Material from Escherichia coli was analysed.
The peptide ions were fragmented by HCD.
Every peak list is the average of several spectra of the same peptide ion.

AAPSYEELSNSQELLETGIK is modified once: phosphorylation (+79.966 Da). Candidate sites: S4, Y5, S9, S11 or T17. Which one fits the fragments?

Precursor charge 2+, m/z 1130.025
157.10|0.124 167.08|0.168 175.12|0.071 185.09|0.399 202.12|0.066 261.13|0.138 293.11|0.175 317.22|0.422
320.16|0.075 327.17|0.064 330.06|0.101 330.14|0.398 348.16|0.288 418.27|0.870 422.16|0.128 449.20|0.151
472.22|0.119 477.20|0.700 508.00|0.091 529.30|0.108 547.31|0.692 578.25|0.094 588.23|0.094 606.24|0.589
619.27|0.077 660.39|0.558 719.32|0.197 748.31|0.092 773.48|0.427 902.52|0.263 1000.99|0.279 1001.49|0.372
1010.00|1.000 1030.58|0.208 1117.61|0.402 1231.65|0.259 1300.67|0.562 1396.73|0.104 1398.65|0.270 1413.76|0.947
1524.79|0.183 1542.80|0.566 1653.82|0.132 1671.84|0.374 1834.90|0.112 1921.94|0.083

The ion evidence from y10 at 1117.61 and y11 at 1231.65 matches a modified S9 and not a modification on S11. The site that agrees with b6 at 619.27, b7 at 748.31 and y12 at 1398.65 is S9 and not Y5. It is S9, and not S4, that fits b6 at 619.27, b7 at 748.31 and y12 at 1398.65. Site: S9. Peptide: AAPSYEELS(ph)NSQELLETGIK.

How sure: 98%
Fragment assignments: 157.10 is PS-CO internal, 167.08 is PS-H2O internal, 185.09 is PS internal, 293.11 is YE internal, 317.22 is y3, 327.17 is b4, 330.14 is NSQ internal, 348.16 is PSY internal, 418.27 is y4, 422.16 is YEE internal, 472.22 is b5-H2O, 477.20 is PSYE internal, 529.30 is y5-H2O, 547.31 is y5, 606.24 is PSYEE internal, 619.27 is b6, 660.39 is y6, 719.32 is PSYEEL internal, 748.31 is b7, 773.48 is y7, 902.52 is y8, 1010.00 is y18-H3PO4^2, 1030.58 is y9, 1117.61 is y10, 1231.65 is y11, 1300.67 is y12-H3PO4, 1398.65 is y12, 1413.76 is y13-H3PO4, 1542.80 is y14-H3PO4, 1671.84 is y15-H3PO4, 1834.90 is y16-H3PO4, 1921.94 is y17-H3PO4